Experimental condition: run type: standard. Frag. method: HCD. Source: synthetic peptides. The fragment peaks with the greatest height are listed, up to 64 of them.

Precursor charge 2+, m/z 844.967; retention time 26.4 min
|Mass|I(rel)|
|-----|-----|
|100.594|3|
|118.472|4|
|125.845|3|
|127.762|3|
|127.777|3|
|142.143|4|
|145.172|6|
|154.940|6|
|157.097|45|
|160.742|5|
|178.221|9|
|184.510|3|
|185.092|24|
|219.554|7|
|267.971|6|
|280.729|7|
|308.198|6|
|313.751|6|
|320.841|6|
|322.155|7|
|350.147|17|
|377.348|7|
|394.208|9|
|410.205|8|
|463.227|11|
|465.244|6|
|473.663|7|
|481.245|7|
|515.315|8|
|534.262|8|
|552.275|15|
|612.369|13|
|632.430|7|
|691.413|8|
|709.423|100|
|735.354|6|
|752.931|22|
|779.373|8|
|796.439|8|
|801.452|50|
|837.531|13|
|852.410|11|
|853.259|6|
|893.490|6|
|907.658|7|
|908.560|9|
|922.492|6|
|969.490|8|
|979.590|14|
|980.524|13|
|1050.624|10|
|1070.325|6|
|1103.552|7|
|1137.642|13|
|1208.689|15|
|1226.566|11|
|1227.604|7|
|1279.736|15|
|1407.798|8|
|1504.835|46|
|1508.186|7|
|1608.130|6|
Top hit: SPPGAAASAAAKPPPLSAK, probability 99%
Mods: none; Molecular formula: C75H125N21O23; Calculated mass: 1687.9257 Da; Explained intensity: 70%; Backbone bonds with an ion: 13 of 18; Stretches of unproven order: G4-A5, P15-K19
Peaks accounted for: 157.10 is a2; 185.09 is b2; 308.20 is internal-PPL; 394.21 is internal-PPGAA; 410.21 is b5; 463.23 is b6-H2O; 465.24 is internal-PPGAAA; 481.25 is b6; 515.32 is y5; 534.26 is b7-H2O; 552.28 is b7; 612.37 is y6; 691.41 is y7-H2O; 709.42 is y7; 752.93 is y17(2+); 801.45 is y18(2+); 837.53 is y8; 852.41 is b11; 908.56 is y9; 979.59 is y10; 980.52 is b12; 1050.62 is y11; 1137.64 is y12; 1208.69 is y13; 1279.74 is y14; 1407.80 is y16; 1504.84 is y17